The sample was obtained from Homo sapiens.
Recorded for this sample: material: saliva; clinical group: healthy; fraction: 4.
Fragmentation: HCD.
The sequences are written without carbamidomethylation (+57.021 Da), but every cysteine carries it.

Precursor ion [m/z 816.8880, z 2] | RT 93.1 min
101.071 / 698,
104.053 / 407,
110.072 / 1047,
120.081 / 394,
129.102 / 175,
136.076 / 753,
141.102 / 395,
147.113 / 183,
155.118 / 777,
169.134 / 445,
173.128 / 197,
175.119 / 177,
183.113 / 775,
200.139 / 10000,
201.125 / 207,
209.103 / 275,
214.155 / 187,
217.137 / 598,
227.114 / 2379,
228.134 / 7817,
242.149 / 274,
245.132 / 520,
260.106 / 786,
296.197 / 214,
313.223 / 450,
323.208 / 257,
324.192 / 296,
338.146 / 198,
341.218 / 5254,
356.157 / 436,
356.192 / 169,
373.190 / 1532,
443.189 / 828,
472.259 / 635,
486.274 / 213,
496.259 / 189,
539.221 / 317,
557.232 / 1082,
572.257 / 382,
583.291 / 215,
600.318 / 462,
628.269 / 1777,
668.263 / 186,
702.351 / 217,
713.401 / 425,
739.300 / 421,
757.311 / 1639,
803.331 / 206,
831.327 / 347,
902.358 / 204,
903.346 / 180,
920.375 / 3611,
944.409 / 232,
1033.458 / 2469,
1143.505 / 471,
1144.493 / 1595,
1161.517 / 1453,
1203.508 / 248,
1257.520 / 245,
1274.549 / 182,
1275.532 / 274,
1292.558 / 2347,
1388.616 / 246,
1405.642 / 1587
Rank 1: NILMQLYEANSEHA
P(correct): 99%
Modified residues: none
Calculated monoisotopic mass: 1631.7614 Da
Bond coverage: 11 of 13
Protein match: SPARC-like protein 1 (SPARCL1, Q14515)
Protein's organism: Homo sapiens
Measured neutral mass: 1631.761 Da
Order taken from the database: N1-I2, H13-A14
Fragment ions: 101.071 is imm Q | 104.053 is imm M | 110.072 is imm H | 136.076 is imm Y | 200.139 is a2 | 209.103 is y2-H2O | 214.155 is int QL-CO | 217.137 is int LM-CO | 227.114 is y2 | 228.134 is b2 | 242.149 is int QL | 245.132 is int LM | 260.106 is int MQ | 313.223 is a3 | 323.208 is b3-H2O | 324.192 is b3-NH3 | 338.146 is y3-H2O | 341.218 is b3 | 356.157 is y3 | 373.190 is int LMQ | 443.189 is y4 | 472.259 is b4 | 486.274 is int ILMQ | 539.221 is y5-H2O | 557.232 is y5 | 572.257 is y10-H2O²⁺ | 583.291 is b5-NH3 | 600.318 is b5 | 628.269 is y6 | 713.401 is b6 | 739.300 is y7-H2O | 757.311 is y7 | 902.358 is y8-H2O | 903.346 is y8-NH3 | 920.375 is y8 | 1033.458 is y9 | 1143.505 is y10-H2O | 1144.493 is y10-NH3 | 1161.517 is y10 | 1274.549 is y11-H2O | 1275.532 is y11-NH3 | 1292.558 is y11 | 1388.616 is y12-NH3 | 1405.642 is y12